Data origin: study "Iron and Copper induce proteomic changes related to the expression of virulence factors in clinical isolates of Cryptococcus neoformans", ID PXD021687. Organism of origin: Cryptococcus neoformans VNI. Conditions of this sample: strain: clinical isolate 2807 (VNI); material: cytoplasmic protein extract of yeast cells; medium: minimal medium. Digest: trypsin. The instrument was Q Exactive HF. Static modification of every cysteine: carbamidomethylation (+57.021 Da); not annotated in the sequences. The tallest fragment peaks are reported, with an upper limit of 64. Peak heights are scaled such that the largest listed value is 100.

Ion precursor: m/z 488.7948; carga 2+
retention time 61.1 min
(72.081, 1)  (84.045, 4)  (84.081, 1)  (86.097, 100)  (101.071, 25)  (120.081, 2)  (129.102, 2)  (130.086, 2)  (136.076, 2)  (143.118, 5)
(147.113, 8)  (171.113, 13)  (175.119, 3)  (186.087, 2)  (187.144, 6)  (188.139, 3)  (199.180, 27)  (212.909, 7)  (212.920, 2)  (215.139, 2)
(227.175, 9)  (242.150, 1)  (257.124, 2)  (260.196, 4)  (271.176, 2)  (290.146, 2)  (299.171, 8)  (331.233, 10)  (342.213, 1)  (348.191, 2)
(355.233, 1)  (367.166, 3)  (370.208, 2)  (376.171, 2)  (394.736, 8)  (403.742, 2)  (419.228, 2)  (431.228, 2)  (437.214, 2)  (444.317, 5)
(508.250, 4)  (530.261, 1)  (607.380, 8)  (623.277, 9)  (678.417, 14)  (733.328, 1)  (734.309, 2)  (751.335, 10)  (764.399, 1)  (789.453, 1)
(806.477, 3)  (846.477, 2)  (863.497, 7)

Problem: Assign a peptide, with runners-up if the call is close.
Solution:
#1 LGQAYIALK	almost certain, 99%

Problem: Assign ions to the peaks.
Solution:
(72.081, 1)[unknown]  (84.045, 4)[Q-NH3 immonium]  (84.081, 1)[K-NH3 immonium]  (86.097, 100)[L/I immonium]  (101.071, 25)[Q immonium]  (120.081, 2)[unknown]  (129.102, 2)[y1-H2O]  (130.086, 2)[y1-NH3]  (136.076, 2)[Y immonium]  (143.118, 5)[a2]
(147.113, 8)[y1]  (171.113, 13)[b2]  (175.119, 3)[unknown]  (186.087, 2)[GQ internal]  (187.144, 6)[unknown]  (188.139, 3)[unknown]  (199.180, 27)[unknown]  (212.909, 7)[unknown]  (212.920, 2)[unknown]  (215.139, 2)[unknown]
(227.175, 9)[unknown]  (242.150, 1)[unknown]  (257.124, 2)[GQA internal]  (260.196, 4)[y2]  (271.176, 2)[a3]  (290.146, 2)[unknown]  (299.171, 8)[b3]  (331.233, 10)[y3]  (342.213, 1)[a4]  (348.191, 2)[AYI internal]
(355.233, 1)[unknown]  (367.166, 3)[unknown]  (370.208, 2)[b4]  (376.171, 2)[unknown]  (394.736, 8)[unknown]  (403.742, 2)[y7^2]  (419.228, 2)[AYIA internal]  (431.228, 2)[unknown]  (437.214, 2)[unknown]  (444.317, 5)[y4]
(508.250, 4)[unknown]  (530.261, 1)[unknown]  (607.380, 8)[y5]  (623.277, 9)[unknown]  (678.417, 14)[y6]  (733.328, 1)[unknown]  (734.309, 2)[unknown]  (751.335, 10)[unknown]  (764.399, 1)[unknown]  (789.453, 1)[y7-NH3]
(806.477, 3)[y7]  (846.477, 2)[y8-NH3]  (863.497, 7)[y8]
Probable second peptide in the scan: LLQDAFDR/2 at m/z 489.26, with y1 175.12, b2 227.18, y2 290.15, b3 355.23, y3 437.21, y4 508.25, y5 623.28, y6 751.34